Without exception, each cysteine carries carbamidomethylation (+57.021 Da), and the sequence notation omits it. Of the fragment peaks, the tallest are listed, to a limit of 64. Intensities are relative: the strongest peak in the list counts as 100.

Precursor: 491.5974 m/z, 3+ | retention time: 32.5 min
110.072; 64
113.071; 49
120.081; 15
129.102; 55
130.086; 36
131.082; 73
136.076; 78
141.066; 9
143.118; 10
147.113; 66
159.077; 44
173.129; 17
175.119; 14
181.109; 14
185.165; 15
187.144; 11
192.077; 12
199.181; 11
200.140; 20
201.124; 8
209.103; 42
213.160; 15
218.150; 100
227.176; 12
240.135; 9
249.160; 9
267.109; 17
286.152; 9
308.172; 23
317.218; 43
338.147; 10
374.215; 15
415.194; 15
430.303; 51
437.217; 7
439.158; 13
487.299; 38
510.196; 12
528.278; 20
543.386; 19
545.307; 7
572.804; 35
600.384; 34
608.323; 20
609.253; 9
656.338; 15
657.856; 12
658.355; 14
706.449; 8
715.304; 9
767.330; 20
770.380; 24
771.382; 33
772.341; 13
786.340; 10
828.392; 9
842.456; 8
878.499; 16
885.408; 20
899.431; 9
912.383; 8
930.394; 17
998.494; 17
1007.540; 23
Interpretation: GTVAHEGDYLLVAK (near certain, 99%)
Molecular formula: C66H105N17O21
Monoisotopic mass: 1471.7671 Da
Bond coverage: 11 of 13
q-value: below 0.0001
Measured neutral mass: 1471.770 Da
Order not shown by the fragments: G1-T2, G7-D8
Peaks accounted for: 147.11 -> y1 | 218.15 -> y2 | 317.22 -> y3 | 430.30 -> y4 | 543.39 -> y5 | 706.45 -> y6 | 878.50 -> y8 | 1007.54 -> y9 | 572.80 -> y10 2+ | 608.32 -> y11 2+ | 657.86 -> y12 2+ | 159.08 -> b2 | 767.33 -> b8 | 930.39 -> b9 | 129.10 -> y1-H2O | 130.09 -> y1-NH3 | 200.14 -> y2-H2O | 201.12 -> y2-NH3 | 141.07 -> b2-H2O | 240.14 -> b3-H2O | 912.38 -> b9-H2O | 131.08 -> a2 | 181.11 -> internal AH-CO | 185.17 -> internal LV-CO | 199.18 -> internal LL-CO | 209.10 -> internal AH | 213.16 -> internal LV | 227.18 -> internal LL | 267.11 -> internal HE | 308.17 -> internal VAH | 338.15 -> internal AHE | 437.22 -> internal VAHE | 439.16 -> internal HEGD | 110.07 -> immonium H | 136.08 -> immonium Y | 658.36 -> y12 2+ isotope
Another precursor seems to contribute: REELQNVIIAQR (3+), giving 175.12 -> y1 | 286.15 -> b2 | 374.22 -> y3 | 415.19 -> b3 | 487.30 -> y4 | 528.28 -> b4 | 600.38 -> y5 | 656.34 -> b5 | 770.38 -> b6

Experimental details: Digestion protease: trypsin. Ion dissociation was performed by HCD.